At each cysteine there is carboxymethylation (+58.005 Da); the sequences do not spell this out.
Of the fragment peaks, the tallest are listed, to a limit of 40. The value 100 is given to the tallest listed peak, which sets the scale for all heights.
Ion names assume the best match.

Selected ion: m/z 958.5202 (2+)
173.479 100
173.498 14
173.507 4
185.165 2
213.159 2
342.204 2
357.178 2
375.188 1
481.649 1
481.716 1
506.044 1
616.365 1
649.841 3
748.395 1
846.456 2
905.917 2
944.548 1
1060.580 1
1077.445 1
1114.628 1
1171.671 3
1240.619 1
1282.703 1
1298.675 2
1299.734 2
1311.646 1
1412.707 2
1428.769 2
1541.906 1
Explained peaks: {"616.365": "y5+", "944.548": "y8+ +QTV", "1114.628": "y10+ +GI", "1171.671": "y11+ +G", "1299.734": "y12+ +Q", "1428.769": "y13+ +E", "375.188": "b4+", "1282.703": "y12-NH3+", "357.178": "b4-H2O+"}
Best candidate: STSVIEQGGIQTVDQLIK
Reliability: fairly confident
Chemical formula: C82H142N22O30; Matched intensity: 9%

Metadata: Taxonomy: Sus scrofa. Experimental condition: material: vocal fold; treatment: decellularized. The protein sample was treated with trypsin for digestion. Instrument = Orbitrap Fusion.